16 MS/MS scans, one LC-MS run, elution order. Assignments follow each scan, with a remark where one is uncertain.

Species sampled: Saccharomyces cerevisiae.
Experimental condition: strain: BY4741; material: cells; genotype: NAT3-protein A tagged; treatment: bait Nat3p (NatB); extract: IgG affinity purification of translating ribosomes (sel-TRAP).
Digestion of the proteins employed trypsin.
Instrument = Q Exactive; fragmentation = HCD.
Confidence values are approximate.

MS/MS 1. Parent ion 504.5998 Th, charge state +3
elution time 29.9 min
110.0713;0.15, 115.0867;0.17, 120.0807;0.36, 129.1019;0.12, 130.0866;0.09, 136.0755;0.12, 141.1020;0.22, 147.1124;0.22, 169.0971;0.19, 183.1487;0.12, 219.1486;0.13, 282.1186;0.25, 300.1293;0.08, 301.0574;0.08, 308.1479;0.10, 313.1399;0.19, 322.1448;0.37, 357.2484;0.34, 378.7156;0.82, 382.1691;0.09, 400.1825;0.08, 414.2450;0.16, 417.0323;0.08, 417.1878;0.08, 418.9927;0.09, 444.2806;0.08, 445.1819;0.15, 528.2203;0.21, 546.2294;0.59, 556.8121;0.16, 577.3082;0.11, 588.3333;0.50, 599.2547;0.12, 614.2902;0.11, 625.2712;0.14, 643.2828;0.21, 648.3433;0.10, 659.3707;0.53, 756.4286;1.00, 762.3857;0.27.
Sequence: SGHYTPIPAGSSPLK 0.99
Interpreted peaks: 110.0713 Imm-H; 129.1019 y1-H2O; 130.0866 y1-NH3; 136.0755 Imm-Y; 141.1020 PA-CO internal; 147.1124 y1; 169.0971 PA internal; 282.1186 b3; 313.1399 b6-H2O^2; 322.1448 b6^2; 357.2484 y3; 378.7156 y8^2; 400.1825 PAGSS internal; 417.1878 a4; 444.2806 y4; 445.1819 b4; 528.2203 b5-H2O; 546.2294 b5; 588.3333 y6; 625.2712 b6-H2O; 643.2828 b6; 659.3707 y7; 756.4286 y8

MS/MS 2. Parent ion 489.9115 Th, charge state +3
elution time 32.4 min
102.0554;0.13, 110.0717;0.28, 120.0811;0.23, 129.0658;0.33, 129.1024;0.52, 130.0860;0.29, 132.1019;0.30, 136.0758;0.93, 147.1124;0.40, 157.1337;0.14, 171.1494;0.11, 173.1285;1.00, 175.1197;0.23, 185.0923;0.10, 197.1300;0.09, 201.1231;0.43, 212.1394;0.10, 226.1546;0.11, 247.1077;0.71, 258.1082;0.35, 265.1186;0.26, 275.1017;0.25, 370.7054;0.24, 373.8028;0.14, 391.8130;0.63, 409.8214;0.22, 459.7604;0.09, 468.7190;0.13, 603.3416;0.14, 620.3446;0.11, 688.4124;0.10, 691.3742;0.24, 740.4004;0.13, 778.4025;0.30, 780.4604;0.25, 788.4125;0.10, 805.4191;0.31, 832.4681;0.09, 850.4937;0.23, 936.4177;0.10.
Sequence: EYGAEINADMVKK 0.90
Interpreted peaks: 102.0554 a1; 129.1024 y1-H2O; 130.0860 y1-NH3; 136.0758 Imm-Y; 147.1124 y1; 258.1082 GAE internal; 265.1186 a2; 275.1017 b2-H2O; 459.7604 y8^2; 620.3446 y5; 691.3742 y6; 788.4125 y7-NH3; 805.4191 y7

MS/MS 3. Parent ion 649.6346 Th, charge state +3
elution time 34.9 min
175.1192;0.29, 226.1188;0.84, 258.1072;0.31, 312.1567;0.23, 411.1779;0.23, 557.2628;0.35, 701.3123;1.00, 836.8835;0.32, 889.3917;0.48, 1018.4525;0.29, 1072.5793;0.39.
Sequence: SSTPQISDIESTGSGGMHR 0.90
Interpreted peaks: 175.1192 y1; 226.1188 PQ internal; 258.1072 b3-H2O; 557.2628 y5; 701.3123 y7; 889.3917 y9; 1018.4525 y10

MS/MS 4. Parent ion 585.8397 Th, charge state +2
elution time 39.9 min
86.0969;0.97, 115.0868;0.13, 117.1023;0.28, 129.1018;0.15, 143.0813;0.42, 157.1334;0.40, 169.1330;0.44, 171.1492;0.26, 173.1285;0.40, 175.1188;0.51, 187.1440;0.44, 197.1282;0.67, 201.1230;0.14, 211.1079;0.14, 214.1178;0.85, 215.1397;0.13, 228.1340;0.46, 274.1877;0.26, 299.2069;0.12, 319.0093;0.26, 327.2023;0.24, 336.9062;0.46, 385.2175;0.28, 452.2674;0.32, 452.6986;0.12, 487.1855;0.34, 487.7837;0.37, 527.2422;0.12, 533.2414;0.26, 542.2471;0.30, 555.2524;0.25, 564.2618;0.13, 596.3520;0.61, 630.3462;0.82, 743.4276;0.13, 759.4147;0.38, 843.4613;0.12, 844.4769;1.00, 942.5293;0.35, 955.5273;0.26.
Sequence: AAAITLPEGTVK 0.90
Interpreted peaks: 86.0969 Imm-L/I; 115.0868 a2; 129.1018 y1-H2O; 143.0813 b2; 214.1178 b3; 299.2069 a4; 327.2023 b4; 630.3462 y6; 743.4276 y7; 844.4769 y8

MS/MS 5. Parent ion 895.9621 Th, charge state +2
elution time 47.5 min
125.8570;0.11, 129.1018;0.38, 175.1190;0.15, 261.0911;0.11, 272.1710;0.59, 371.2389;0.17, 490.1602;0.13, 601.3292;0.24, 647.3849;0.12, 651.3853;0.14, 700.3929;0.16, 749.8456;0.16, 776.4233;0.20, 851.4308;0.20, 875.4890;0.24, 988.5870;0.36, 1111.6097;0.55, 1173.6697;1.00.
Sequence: MENDKGQLVELYVPR 0.99
Interpreted peaks: 175.1190 y1; 261.0911 b2; 272.1710 y2; 371.2389 y3; 490.1602 b4; 647.3849 y5; 651.3853 y11^2; 700.3929 y12-NH3^2; 776.4233 y6; 875.4890 y7; 988.5870 y8; 1173.6697 y10

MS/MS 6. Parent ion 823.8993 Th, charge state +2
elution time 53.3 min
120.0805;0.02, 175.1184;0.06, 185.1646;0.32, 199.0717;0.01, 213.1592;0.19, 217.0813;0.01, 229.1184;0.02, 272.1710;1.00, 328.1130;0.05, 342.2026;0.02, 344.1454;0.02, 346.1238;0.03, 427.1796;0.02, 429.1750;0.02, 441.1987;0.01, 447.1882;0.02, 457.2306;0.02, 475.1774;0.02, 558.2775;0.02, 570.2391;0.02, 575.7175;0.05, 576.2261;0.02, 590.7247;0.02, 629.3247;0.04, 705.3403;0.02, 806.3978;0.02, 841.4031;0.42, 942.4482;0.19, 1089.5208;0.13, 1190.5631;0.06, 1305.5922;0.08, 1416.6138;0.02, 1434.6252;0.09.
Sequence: IVEDTFTPDLEDPR 0.99
Interpreted peaks: 120.0805 Imm-F; 175.1184 y1; 185.1646 a2; 199.0717 DT-H2O internal; 213.1592 b2; 217.0813 DT internal; 229.1184 VE internal; 272.1710 y2; 328.1130 EDT-H2O internal; 342.2026 b3; 344.1454 VED internal; 346.1238 EDT internal; 457.2306 b4; 558.2775 b5; 570.2391 PDLED internal; 629.3247 y5; 705.3403 b6; 806.3978 b7; 841.4031 y7; 942.4482 y8; 1089.5208 y9; 1190.5631 y10; 1305.5922 y11; 1416.6138 y12-H2O; 1434.6252 y12

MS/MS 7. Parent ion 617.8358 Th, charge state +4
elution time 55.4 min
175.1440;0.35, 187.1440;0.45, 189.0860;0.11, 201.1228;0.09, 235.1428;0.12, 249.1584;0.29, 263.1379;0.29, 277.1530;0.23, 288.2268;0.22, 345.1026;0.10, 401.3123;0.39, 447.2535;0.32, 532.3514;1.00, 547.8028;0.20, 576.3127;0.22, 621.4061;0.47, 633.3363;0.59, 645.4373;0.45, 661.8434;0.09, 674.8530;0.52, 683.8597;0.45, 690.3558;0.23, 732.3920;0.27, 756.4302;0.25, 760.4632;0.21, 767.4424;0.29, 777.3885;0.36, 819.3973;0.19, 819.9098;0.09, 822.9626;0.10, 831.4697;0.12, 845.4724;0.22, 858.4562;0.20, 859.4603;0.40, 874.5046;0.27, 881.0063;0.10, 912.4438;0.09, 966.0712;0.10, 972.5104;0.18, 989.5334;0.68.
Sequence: STTTM[Oxidation]GLVQALSAHLGKPSIANVR 0.90
Interpreted peaks: 189.0860 b2; 732.3920 b22^3; 756.4302 y7; 767.4424 y15^2; 822.9626 y16-NH3^2; 831.4697 y16^2; 881.0063 y17^2; 966.0712 y19^2

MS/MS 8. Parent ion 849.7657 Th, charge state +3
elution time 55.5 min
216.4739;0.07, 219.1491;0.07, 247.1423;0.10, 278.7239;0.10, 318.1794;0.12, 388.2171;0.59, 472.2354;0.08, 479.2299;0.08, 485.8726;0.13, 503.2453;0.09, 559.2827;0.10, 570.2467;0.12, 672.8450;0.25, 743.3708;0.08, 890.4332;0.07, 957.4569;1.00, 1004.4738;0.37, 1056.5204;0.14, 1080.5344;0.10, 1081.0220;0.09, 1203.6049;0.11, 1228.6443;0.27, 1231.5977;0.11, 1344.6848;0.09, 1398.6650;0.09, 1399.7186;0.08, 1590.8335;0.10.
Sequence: RQLESEFNINLFVPNKDDPSGK 0.90
Interpreted peaks: 219.1491 FV-CO internal; 247.1423 FV internal; 388.2171 y4; 479.2299 y9^2; 503.2453 y5; 559.2827 b9^2; 570.2467 PNKDD internal; 672.8450 b11^2; 743.3708 b6; 890.4332 b7; 957.4569 y9; 1004.4738 b8; 1056.5204 y10; 1080.5344 b18^2; 1203.6049 y11; 1231.5977 b10; 1344.6848 b11; 1590.8335 b13

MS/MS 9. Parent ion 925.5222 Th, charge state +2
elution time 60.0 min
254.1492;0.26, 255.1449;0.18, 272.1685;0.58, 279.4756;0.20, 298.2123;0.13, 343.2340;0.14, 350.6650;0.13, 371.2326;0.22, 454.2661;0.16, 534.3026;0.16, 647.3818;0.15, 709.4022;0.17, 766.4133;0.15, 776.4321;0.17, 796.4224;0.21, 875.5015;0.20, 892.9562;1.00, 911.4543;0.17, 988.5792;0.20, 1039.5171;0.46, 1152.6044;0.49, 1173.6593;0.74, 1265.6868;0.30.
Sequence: ISAVTLLIQDSPLHNTK 0.90
Interpreted peaks: 254.1492 b3-H2O; 343.2340 a4; 371.2326 b4; 454.2661 b5-H2O; 709.4022 y6; 796.4224 y7; 911.4543 y8; 1039.5171 y9; 1152.6044 y10; 1265.6868 y11

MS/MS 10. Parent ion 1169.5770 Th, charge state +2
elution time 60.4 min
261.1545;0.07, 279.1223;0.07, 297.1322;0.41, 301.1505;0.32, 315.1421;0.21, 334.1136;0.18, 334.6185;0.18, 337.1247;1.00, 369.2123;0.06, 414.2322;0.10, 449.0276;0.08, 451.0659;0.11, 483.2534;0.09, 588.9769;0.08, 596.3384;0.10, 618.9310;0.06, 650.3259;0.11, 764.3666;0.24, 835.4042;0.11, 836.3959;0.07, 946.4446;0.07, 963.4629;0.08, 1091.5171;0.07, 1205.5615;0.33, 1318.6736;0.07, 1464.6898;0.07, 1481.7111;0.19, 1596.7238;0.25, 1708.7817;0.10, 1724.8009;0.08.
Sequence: TAQLSLQDYLNQQANNQFNK 0.99
Interpreted peaks: 261.1545 y2; 301.1505 b3; 414.2322 b4; 483.2534 b5-H2O; 596.3384 b6-H2O; 650.3259 y5; 764.3666 y6; 835.4042 y7; 946.4446 y8-NH3; 963.4629 y8; 1091.5171 y9; 1205.5615 y10; 1464.6898 y12-NH3; 1481.7111 y12; 1596.7238 y13; 1724.8009 y14

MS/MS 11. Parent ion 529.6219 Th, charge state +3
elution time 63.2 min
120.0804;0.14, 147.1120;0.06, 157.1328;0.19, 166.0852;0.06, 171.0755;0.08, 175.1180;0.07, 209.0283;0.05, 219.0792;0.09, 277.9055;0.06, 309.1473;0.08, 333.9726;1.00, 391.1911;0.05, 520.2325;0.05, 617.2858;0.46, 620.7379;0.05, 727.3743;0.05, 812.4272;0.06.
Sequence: IFNNAIALLPETDR 0.90
Interpreted peaks: 120.0804 Imm-F; 175.1180 y1; 309.1473 y5^2; 391.1911 y3; 520.2325 y4; 617.2858 y5; 727.3743 b7-NH3

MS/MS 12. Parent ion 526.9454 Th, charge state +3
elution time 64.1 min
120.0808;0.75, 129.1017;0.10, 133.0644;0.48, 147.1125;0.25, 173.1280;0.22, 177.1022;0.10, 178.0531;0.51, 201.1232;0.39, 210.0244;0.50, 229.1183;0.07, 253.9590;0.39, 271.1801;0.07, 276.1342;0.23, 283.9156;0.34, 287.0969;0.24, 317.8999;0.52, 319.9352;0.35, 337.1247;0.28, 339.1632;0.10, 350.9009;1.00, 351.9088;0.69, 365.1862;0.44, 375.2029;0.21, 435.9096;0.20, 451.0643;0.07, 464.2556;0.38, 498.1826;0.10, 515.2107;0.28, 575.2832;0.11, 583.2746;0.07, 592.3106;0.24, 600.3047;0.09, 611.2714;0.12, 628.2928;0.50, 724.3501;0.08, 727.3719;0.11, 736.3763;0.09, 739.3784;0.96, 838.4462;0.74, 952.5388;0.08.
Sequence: VEDGNILVFQVSMK 0.99
Interpreted peaks: 120.0808 Imm-F; 129.1017 y1-H2O; 147.1125 y1; 201.1232 a2; 229.1183 b2; 276.1342 FQ internal; 287.0969 DGN internal; 365.1862 y3; 375.2029 VFQ internal; 464.2556 y4; 498.1826 b5-NH3; 515.2107 b5; 575.2832 y5-NH3; 592.3106 y5; 611.2714 b6-NH3; 628.2928 b6; 724.3501 b7-NH3; 739.3784 y6; 838.4462 y7

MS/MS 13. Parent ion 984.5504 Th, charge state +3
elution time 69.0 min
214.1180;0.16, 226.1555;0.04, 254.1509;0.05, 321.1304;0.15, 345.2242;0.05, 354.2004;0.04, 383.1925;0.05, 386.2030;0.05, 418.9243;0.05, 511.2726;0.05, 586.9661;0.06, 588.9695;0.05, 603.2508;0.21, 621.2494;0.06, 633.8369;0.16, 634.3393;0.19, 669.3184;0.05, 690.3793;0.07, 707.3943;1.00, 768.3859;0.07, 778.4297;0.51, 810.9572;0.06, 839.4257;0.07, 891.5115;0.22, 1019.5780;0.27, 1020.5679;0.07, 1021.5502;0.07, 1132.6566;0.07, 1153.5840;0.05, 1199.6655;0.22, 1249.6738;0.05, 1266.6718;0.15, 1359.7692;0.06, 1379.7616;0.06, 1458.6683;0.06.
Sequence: ALRNVPGVETANVASLNLLQLAPGAHLGR 0.90
Interpreted peaks: 214.1180 NV internal; 254.1509 VPG internal; 345.2242 y3; 354.2004 y7^2; 383.1925 PGVE internal; 386.2030 TANV internal; 707.3943 y7; 778.4297 y8; 891.5115 y9; 1019.5780 y10; 1132.6566 y11; 1199.6655 y24^2

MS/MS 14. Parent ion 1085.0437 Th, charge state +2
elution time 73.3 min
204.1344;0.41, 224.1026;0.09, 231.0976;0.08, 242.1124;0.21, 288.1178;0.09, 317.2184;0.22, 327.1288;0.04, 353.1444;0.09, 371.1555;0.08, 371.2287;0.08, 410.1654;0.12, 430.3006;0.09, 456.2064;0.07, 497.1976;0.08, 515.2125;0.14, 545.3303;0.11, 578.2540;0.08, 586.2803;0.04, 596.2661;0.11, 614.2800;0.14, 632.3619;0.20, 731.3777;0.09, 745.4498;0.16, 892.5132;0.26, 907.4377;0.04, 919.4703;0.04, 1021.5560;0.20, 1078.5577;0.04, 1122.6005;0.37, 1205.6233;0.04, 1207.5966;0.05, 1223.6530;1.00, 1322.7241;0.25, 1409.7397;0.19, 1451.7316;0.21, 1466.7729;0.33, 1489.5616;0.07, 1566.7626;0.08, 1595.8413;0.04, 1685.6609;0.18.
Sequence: [Acetyl]-SGKASTEGSVTTEFLSDIIGK 0.60 or SGK[Acetyl]ASTEGSVTTEFLSDIIGK 0.25
The site of the modification is ambiguous.
Interpreted peaks under the best match: 204.1344 y2; 231.0976 TE internal; 288.1178 TEG internal; 317.2184 y3; 430.3006 y4; 456.2064 b5-NH3; 545.3303 y5; 632.3619 y6; 745.4498 y7; 892.5132 y8; 1021.5560 y9; 1122.6005 y10; 1223.6530 y11; 1322.7241 y12; 1466.7729 y14

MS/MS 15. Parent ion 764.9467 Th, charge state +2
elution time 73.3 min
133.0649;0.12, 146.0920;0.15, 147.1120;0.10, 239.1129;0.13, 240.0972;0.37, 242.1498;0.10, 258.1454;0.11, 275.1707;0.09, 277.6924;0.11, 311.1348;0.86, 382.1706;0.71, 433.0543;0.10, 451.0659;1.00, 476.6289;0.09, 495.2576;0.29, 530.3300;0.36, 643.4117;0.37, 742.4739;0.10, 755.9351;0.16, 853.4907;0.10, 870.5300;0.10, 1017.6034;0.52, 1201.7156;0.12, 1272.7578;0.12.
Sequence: QQAALFQVIAALQK 0.99
Interpreted peaks: 147.1120 y1; 239.1129 b2-H2O; 240.0972 b2-NH3; 242.1498 LQ internal; 258.1454 y2-NH3; 275.1707 y2; 311.1348 b3-NH3; 382.1706 b4-NH3; 495.2576 b5-NH3; 530.3300 y5; 643.4117 y6; 742.4739 y7; 755.9351 precursor-H2O^2; 870.5300 y8; 1017.6034 y9; 1201.7156 y11; 1272.7578 y12

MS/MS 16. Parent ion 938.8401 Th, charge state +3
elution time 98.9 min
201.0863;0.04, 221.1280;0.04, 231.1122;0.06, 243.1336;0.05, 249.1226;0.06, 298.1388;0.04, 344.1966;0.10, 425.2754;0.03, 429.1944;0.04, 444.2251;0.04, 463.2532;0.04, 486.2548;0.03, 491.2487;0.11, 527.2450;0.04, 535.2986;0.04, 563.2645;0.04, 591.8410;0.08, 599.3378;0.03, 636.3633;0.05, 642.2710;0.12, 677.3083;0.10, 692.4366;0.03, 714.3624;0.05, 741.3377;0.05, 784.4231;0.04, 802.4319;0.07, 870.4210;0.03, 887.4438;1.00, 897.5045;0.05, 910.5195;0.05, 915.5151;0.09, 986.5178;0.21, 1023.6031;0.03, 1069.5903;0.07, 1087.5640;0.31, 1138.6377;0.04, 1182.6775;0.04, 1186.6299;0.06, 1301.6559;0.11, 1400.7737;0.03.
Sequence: FTLEPTLIATLAELDVTVPINSDDVK 0.90
Interpreted peaks: 201.0863 AE internal; 221.1280 a2; 231.1122 b2-H2O; 243.1336 LE internal; 249.1226 b2; 344.1966 b3-H2O; 425.2754 PTLI internal; 429.1944 AELD internal; 444.2251 y8^2; 463.2532 a4; 491.2487 b4; 527.2450 PINSD internal; 563.2645 y5; 642.2710 PINSDD internal; 677.3083 y6; 784.4231 b7-H2O; 802.4319 b7; 870.4210 y8-NH3; 887.4438 y8; 897.5045 b8-H2O; 915.5151 b8; 986.5178 y9; 1069.5903 b10-H2O; 1087.5640 y10; 1182.6775 b11-H2O; 1186.6299 y11; 1301.6559 y12; 1400.7737 b13